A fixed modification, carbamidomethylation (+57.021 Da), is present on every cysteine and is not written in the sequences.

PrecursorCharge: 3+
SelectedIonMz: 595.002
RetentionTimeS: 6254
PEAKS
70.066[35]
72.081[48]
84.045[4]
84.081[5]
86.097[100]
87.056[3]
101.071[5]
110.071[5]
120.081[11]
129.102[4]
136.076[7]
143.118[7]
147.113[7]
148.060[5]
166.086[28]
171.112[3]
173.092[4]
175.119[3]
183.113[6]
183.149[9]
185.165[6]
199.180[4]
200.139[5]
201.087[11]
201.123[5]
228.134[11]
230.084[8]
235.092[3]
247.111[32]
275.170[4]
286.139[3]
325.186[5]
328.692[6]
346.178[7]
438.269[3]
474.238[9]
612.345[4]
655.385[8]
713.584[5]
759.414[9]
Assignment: VM(ox)VQPINIIFSHLQK - confident, 99%
Mods: oxidation on M2
Chemical formula: C82H135N21O21S
Calculated monoisotopic mass: 1781.9862 Da
Bond coverage: 7 of 14
Measured neutral mass: 1781.984 Da
Order taken from the database: V1-M2, P5-I9, S11-L13
Peak annotations: 70.066 imm(P); 72.081 imm(V); 84.045 imm(Q-NH3); 84.081 imm(K-NH3); 86.097 imm(L/I); 87.056 imm(N); 101.071 imm(Q); 110.071 imm(H); 120.081 imm(F); 129.102 y(1)-H2O; 147.113 y(1); 183.113 b(2)-CH4SO; 200.139 internal VQ-CO; 228.134 internal VQ; 247.111 b(2); 275.170 y(2); 325.186 internal VQP; 346.178 b(3); 438.269 internal VQPI; 474.238 b(4); 612.345 y(5); 655.385 y(11)++; 759.414 y(6)

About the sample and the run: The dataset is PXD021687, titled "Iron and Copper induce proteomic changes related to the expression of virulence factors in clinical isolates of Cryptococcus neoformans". Origin (species): Cryptococcus neoformans VNI. The sample: strain: clinical isolate 2807 (VNI); material: cytoplasmic protein extract of yeast cells; medium: minimal medium. The proteins underwent trypsin digestion. The measurements were made on Q Exactive HF.